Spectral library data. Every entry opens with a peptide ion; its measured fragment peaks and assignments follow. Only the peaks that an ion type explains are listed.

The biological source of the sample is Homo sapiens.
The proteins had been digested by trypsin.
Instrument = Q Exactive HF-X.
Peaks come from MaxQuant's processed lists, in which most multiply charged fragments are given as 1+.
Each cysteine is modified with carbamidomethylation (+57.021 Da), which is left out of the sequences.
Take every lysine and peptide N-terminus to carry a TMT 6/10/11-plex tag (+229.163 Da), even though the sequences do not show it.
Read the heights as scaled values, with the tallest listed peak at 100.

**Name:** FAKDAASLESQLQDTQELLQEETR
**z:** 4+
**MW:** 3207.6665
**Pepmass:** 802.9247
| mass | I(rel) (%) | Annotation |
| :--- | :--- | :--- |
| 101.071 | 26 | immonium Q |
| 102.055 | 14 | immonium E |
| 120.081 | 20 | immonium F |
| 158.093 | 6 | y1-NH3+ |
| 175.119 | 23 | y1+ |
| 199.072 | 10 | internal-ES-H2O |
| 216.099 | 15 | internal-SQ |
| 217.083 | 8 | internal-ES |
| 230.114 | 11 | internal-TQ |
| 230.171 | 52 | whole tag |
| 240.099 | 6 | internal-QE-H2O |
| 242.151 | 12 | internal-QL |
| 243.135 | 6 | internal-LE |
| 244.094 | 10 | internal-QD |
| 258.110 | 14 | internal-QE |
| 259.141 | 6 | y2-NH3+ |
| 276.168 | 55 | y2+ |
| 327.131 | 14 | internal-ESQ-H2O |
| 345.141 | 6 | internal-ESQ |
| 359.155 | 8 | internal-TQE |
| 405.210 | 14 | y3+ |
| 534.253 | 20 | y4+ |
| 645.284 | 7 | y5-NH3+ |
| 662.312 | 26 | y5+ |
| 775.397 | 34 | y6+ |
| 888.482 | 25 | y7+ |
| 920.563 | 46 | b4+ |
| 991.601 | 14 | b5+ |
| 1017.524 | 22 | y8+ |
| 1062.638 | 33 | b6+ |
| 1121.674 | 8 | a7+ |
| 1128.559 | 6 | y9-NH3+ |
| 1131.660 | 39 | b7-H2O+ |
| 1145.583 | 10 | y9+ |
| 1149.671 | 78 | b7+ |
| 1234.758 | 17 | a8+ |
| 1244.744 | 16 | b8-H2O+ |
| 1246.630 | 10 | y10+ |
| 1262.755 | 50 | b8+ |
| 1361.656 | 13 | y11+ |
| 1363.803 | 11 | a9+ |
| 1391.798 | 100 | b9+ |
| 1460.820 | 32 | b10-H2O+ |
| 1478.832 | 44 | b10+ |
| 1578.896 | 23 | a11+ |
| 1588.879 | 36 | b11-H2O+ |
| 1606.889 | 71 | b11+ |
| 1719.975 | 23 | b12+ |
| 1848.033 | 7 | b13+ |
| 1963.061 | 12 | b14+ |
ID confidence: 99%

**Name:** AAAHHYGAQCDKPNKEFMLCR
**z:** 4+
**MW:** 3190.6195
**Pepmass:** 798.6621
| mass | I(rel) (%) | Annotation |
| :--- | :--- | :--- |
| 110.072 | 100 | immonium H |
| 136.076 | 8 | immonium Y |
| 175.119 | 20 | y1+ |
| 230.171 | 40 | whole tag |
| 273.135 | 7 | internal-HY-CO |
| 301.130 | 7 | internal-HY |
| 301.208 | 9 | b1+ |
| 372.245 | 18 | b2+ |
| 415.288 | 6 | a3+ |
| 443.283 | 50 | b3+ |
| 552.347 | 26 | a4+ |
| 580.342 | 82 | b4+ |
| 689.406 | 25 | a5+ |
| 717.401 | 38 | b5+ |
| 726.345 | 8 | y5+ |
| 852.471 | 7 | a6+ |
| 880.465 | 9 | b6+ |
| 937.486 | 11 | b7+ |
| 1008.523 | 7 | b8+ |
| 1411.641 | 11 | b11+ |
| 1423.742 | 20 | y9+ |
| 1763.978 | 5 | y10-NH3+ |
| 1781.002 | 62 | y10+ |
| 2167.093 | 9 | y13-NH3+ |
| 2184.111 | 20 | y13+ |
| 2255.161 | 8 | y14+ |
| 2295.152 | 6 | y15-NH3+ |
| 2312.179 | 35 | y15+ |
| 2458.200 | 9 | y16-NH3+ |
| 2475.242 | 39 | y16+ |
| 2612.301 | 24 | y17+ |
| 3191.631 | 76 | p+ |
ID confidence: 99%